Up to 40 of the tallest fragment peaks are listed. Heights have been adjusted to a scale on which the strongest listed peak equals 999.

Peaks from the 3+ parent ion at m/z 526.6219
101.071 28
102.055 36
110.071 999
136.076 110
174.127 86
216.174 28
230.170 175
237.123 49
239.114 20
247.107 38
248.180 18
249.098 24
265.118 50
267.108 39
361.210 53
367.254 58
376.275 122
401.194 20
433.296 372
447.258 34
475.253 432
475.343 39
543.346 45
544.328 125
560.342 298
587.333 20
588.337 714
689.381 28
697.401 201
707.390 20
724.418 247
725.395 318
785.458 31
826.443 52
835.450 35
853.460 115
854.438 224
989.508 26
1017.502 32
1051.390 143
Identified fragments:
- 110.071: imm H
- 588.337: b(3)
- 475.253: b(2)
- 433.296: y(2)
- 725.395: b(4)
- 560.342: a(3)
- 724.418: y(4)
- 854.438: b(5)
- 697.401: a(4)
- 230.170: intact tag
- 544.328: y(3)-NH3
- 376.275: y(1)
- 853.460: y(5)
- 136.076: imm Y
- 361.210: b(1)
- 826.443: a(5)
- 543.346: y(3)-H2O
- 267.108: int. HE
- 102.055: imm E
- 835.450: y(5)-H2O
- 447.258: a(2)
- 1017.502: b(6)
- 101.071: imm Q
- 989.508: a(6)
- 249.098: int. HE-H2O
- 239.114: int. HE-CO
- 707.390: b(4)-H2O
Match: (tmt)-MNIHEYQGK(tmt) (firm, 99%)
Explained intensity: 89%
Bond coverage: 8 of 8
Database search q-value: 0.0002
Species: Staphylococcus aureus
Order taken from the database: none

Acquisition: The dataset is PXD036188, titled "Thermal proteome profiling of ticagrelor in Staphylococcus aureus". Sample species: Staphylococcus aureus. Experimental condition: tmt mix: ticagrelor doses and temperatures (2D thermal proteome profiling). Proteolysis: trypsin. Which instrument? Q Exactive.